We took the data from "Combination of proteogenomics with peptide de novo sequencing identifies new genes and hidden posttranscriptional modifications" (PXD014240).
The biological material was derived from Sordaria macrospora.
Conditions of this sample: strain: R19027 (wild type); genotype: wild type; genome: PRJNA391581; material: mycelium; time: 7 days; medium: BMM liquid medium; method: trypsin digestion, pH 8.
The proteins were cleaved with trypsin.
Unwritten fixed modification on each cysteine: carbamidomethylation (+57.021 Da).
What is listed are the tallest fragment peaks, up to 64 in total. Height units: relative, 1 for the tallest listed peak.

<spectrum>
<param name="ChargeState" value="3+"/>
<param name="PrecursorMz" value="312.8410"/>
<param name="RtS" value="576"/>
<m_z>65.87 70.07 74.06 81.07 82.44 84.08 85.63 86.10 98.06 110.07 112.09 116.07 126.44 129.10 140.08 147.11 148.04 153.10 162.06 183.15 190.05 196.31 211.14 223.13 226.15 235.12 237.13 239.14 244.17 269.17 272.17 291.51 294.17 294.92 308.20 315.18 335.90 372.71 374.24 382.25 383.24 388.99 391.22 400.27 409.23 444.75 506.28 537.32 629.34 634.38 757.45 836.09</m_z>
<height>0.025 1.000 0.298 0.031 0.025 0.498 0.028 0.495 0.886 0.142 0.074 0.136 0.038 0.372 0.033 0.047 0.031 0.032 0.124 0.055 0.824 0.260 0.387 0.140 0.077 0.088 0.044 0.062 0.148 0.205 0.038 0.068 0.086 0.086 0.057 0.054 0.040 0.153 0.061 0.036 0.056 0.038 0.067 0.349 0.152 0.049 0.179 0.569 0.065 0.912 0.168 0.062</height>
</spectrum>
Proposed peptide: (+42.01)-M(+15.99)LPHRPK - very high
Calculated monoisotopic mass: 935.5011 Da | Precursor mass error: +0.1 ppm | Backbone bonds with an ion: 6 of 6 | Neutral mass: 935.501 Da
What each peak is: [(70.07, "immonium P"), (74.06, "y1^2+"), (84.08, "immonium K-NH3"), (86.10, "immonium L/I"), (110.07, "immonium H"), (112.09, "immonium R-NH3"), (129.10, "y1-H2O"), (147.11, "y1"), (162.06, "a1"), (183.15, "internal LP-CO"), (190.05, "b1"), (211.14, "internal LP"), (226.15, "y2-H2O"), (235.12, "internal PH"), (239.14, "b2-CH4SO"), (244.17, "y2"), (269.17, "y4^2+"), (291.51, "precursor-CH4SO^3+"), (294.17, "internal HR"), (374.24, "y6^2+"), (383.24, "y3-NH3"), (391.22, "internal PHR"), (400.27, "y3"), (537.32, "y4"), (634.38, "y5")]